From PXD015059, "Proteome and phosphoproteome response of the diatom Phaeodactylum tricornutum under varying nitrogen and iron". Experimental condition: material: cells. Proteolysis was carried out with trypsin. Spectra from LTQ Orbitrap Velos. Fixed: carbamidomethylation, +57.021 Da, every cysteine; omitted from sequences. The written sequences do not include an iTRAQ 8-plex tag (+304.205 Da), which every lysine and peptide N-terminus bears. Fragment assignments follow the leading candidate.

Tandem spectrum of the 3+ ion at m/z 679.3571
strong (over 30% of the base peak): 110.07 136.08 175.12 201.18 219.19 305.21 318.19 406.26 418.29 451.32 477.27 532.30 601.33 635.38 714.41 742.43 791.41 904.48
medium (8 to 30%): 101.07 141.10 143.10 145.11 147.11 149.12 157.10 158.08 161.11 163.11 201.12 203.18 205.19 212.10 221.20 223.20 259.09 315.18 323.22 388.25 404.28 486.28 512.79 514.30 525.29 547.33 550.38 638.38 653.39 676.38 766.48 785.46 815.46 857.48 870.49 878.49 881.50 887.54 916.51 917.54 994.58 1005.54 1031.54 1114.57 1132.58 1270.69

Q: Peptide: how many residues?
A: 15 residues long.

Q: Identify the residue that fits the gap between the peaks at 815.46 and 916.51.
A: The step is 101.05; threonine (T) has residue mass 101.05 and matches it.

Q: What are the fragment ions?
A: {"175.12": "y1+", "514.30": "y4+", "601.33": "y5+", "714.41": "y6+", "815.46": "y7+", "916.51": "y8+", "1031.54": "y9+", "1132.58": "y10+", "418.29": "b1+", "547.33": "b2+", "676.38": "b3+", "791.41": "b4+", "904.48": "b5+", "1005.54": "b6+", "1114.57": "y10-H2O+", "305.21": "intact tag"}

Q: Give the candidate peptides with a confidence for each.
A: IEEDLTDTTLSPLER
How sure: 99%

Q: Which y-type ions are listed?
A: y1, y4, y5, y6, y7, y8, y9 and y10.

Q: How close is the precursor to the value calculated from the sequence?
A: Calculated m/z 679.3615 implies an error of -6.5 ppm.

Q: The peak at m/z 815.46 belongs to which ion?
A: Ion y7+ is the peak at m/z 815.46: the last 7 residues (TLSPLER), charge 1+.

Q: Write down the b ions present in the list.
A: b1, b2, b3, b4, b5 and b6.